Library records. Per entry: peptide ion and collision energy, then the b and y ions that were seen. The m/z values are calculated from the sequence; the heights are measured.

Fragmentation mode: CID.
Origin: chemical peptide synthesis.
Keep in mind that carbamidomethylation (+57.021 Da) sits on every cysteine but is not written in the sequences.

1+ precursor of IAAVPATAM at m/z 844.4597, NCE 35
322.143 2 y3
355.234 2 b4
490.233 100 y5
523.324 3 b6
589.301 6 y6
624.372 8 b7
660.339 2 y7
695.409 25 b8

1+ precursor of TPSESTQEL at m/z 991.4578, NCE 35
389.203 3 y3
415.182 16 b4
490.251 2 y4
502.214 16 b5
577.283 6 y5
603.262 9 b6
706.325 5 y6
731.321 50 b7
793.357 12 y7
860.363 100 b8
890.410 9 y8

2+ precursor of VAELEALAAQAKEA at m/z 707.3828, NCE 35
219.098 3 y2
300.155 2 b3
347.193 6 y3
413.239 2 b4
418.230 6 y4
501.267 1 y10²⁺
542.282 3 b5
546.288 9 y5
557.809 4 y11²⁺
598.338 23 b12²⁺
613.319 15 b6
617.325 15 y6
622.330 6 y12²⁺
657.849 4 y13²⁺
662.859 100 b13²⁺
688.362 6 y7
726.403 2 b7
797.440 21 b8
801.446 6 y8
868.477 18 b9
872.484 2 y9
996.536 14 b10
1001.526 1 y10
1067.573 29 b11
1114.610 1 y11
1195.668 28 b12
1243.653 1 y12

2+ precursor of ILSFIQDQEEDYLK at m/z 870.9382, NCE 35
260.197 2 y2
314.207 5 b3
423.260 13 y3
461.276 24 b4
538.287 22 y4
574.360 25 b5
584.262 2 y9²⁺
640.804 15 y10²⁺
667.330 21 y5
702.419 17 b6
714.338 8 y11²⁺
757.854 46 y12²⁺
796.372 25 y6
814.396 14 y13²⁺
817.445 18 b7
924.431 23 y7
945.504 4 b8
1039.458 82 y8
1074.547 8 b9
1167.516 100 y9
1203.589 9 b10
1280.600 42 y10
1318.616 11 b11
1427.669 15 y11
1481.679 9 b12
1514.701 26 y12
1594.764 10 b13

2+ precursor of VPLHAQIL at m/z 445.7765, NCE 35
132.102 8 y1
197.128 2 b2
245.186 24 y2
310.213 2 b3
323.687 10 b6²⁺
347.716 1 y6²⁺
373.245 6 y3
380.229 100 b7²⁺
396.242 29 y7²⁺
518.309 5 b5
581.341 1 y5
646.367 49 b6
694.425 7 y6
759.451 60 b7
791.477 9 y7